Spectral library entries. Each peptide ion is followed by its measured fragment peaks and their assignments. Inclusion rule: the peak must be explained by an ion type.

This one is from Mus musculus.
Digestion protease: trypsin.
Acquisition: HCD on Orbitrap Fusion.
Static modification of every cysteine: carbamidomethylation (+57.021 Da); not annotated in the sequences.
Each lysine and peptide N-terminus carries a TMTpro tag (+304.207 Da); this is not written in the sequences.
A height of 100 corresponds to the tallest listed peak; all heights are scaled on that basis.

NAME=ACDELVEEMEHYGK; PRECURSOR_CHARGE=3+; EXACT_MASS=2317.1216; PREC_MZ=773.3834
ProductMz,abundance,ion
102.055,10,imm E
104.053,7,imm M
110.071,65,imm H
229.119,7,internal VE
245.077,4,internal DE
259.093,11,internal EE
261.091,6,internal EM
267.109,14,internal EH
273.135,12,internal HY-CO
276.065,5,internal CD
301.130,12,internal HY
305.215,16,intact tag
348.258,5,a1
358.161,5,internal DEL
376.253,16,b1
398.149,5,internal MEH
404.737,27,y4 2+
405.107,6,internal CDE
451.322,39,y1
508.343,100,y2
518.191,7,internal CDEL
534.778,4,y6 2+
536.284,9,b2
651.311,29,b3
671.407,92,y3
752.360,7,a4
780.354,86,b4
808.466,34,y4
824.371,11,b11 2+
865.444,7,a5
893.438,100,b5
919.499,8,y5-H2O
937.510,13,y5
964.512,7,a6
992.506,45,b6
1068.548,11,y6
1121.548,25,b7
1197.597,8,y7
1250.591,35,b8
1326.637,14,y8
1381.635,12,b9
1510.677,24,b10
Conf.: 99%

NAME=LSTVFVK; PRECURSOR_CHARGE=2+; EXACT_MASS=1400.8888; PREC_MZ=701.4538
ProductMz,abundance,ion
120.081,20,imm F
305.216,37,intact tag
390.306,19,a1
418.300,47,b1
451.322,100,y1
550.389,19,y2
606.381,10,b3
697.461,30,y3
705.452,34,b4
852.517,35,b5
951.590,23,b6
984.607,29,y6
Conf.: 95%

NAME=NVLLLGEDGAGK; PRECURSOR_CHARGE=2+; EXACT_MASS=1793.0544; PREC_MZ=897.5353
ProductMz,abundance,ion
305.216,20,intact tag
419.260,55,b1
451.321,31,y1
490.334,19,a2
508.344,41,y2
518.328,64,b2
631.413,100,b3
636.404,54,y4
744.497,73,b4
751.428,22,y5
857.582,39,b5
914.602,12,b6
937.494,64,y7
1050.577,35,y8
1158.678,22,b8
1163.664,38,y9
1276.745,18,y10
Conf.: 99%

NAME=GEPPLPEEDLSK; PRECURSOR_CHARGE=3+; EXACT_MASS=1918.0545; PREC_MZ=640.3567
ProductMz,abundance,ion
102.055,7,imm E
199.108,25,internal EP-CO
201.123,7,internal LS
227.103,42,internal EP
305.215,16,intact tag
356.146,20,internal PEE
362.237,9,b1
451.322,65,y1
463.285,10,a2
471.173,52,internal PEED
491.280,100,b2
538.354,83,y2
552.300,6,y7-H2O 2+
561.309,10,y7 2+
588.333,40,b3
651.438,20,y3
657.391,6,a4
685.386,7,b4
766.465,19,y4
770.475,39,a5
798.470,82,b5
1121.608,14,y7
Conf.: 99%